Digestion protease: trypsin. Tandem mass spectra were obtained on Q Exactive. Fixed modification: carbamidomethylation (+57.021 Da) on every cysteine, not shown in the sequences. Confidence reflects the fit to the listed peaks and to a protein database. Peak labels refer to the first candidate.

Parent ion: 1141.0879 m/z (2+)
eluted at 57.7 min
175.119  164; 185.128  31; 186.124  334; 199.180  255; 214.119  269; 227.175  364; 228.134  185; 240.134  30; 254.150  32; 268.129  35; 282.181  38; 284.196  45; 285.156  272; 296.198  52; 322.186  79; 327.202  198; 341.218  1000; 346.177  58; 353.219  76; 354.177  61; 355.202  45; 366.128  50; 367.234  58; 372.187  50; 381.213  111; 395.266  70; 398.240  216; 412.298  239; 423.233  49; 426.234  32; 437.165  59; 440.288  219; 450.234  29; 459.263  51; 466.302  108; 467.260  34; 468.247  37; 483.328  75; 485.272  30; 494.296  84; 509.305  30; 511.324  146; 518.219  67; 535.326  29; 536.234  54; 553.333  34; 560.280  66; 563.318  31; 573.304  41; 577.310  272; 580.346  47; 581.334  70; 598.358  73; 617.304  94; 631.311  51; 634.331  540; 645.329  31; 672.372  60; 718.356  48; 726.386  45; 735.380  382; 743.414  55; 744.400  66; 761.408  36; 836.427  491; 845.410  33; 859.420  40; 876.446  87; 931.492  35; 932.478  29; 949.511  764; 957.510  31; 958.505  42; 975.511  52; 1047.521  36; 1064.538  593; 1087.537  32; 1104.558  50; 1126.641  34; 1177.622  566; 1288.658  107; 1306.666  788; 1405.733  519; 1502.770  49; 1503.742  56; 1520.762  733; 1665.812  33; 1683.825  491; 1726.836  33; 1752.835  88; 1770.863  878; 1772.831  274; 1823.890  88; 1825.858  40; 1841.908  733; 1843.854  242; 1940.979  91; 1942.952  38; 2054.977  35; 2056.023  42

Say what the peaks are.
y1 (175.119), NV-CO internal (186.124), a2 (199.180), NV internal (214.119), b2 (227.175), LN internal (228.134), NVA internal (285.156), y2 (322.186), LNV internal (327.202), b3 (341.218), SYD internal (366.128), NVAS internal (372.187), LNVA internal (398.240), y3 (423.233), ASYD internal (437.165), b4 (440.288), a5 (483.328), b5-NH3 (494.296), b5 (511.324), y5-NH3 (560.280), y5 (577.310), b6-H2O (580.346), b6-NH3 (581.334), b6 (598.358), y6-NH3 (617.304), y6 (634.331), y12-NH3 2+ (645.329), y7-NH3 (718.356), y7 (735.380), b7-H2O (743.414), b7-NH3 (744.400), y8 (836.427), b8-NH3 (859.420), b8 (876.446), y9-H2O (931.492), y9-NH3 (932.478), y9 (949.511), b9-H2O (957.510), b9 (975.511), y10-NH3 (1047.521), y10 (1064.538), b10-NH3 (1087.537), b10 (1104.558), y11 (1177.622), y12-H2O (1288.658), y12 (1306.666), y13 (1405.733), y14-NH3 (1503.742), y14 (1520.762), y15-H2O (1665.812), y15 (1683.825), y16-H2O (1752.835), y16 (1770.863), y17-H2O (1823.890), y17 (1841.908), b19-NH3 (1942.952)

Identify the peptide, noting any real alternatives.
LLNVASYDVELDLTTGPGTFR [almost certain]

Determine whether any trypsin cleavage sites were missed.
No.

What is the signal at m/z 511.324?
m/z 511.324 is identified as b5, representing the first 5 residues (LLNVA), charge 1+.

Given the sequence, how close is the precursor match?
Error in ppm: -1.1 (calculated m/z 1141.0892).

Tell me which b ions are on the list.
b2, b3, b4, b5, b6, b8, b9 and b10.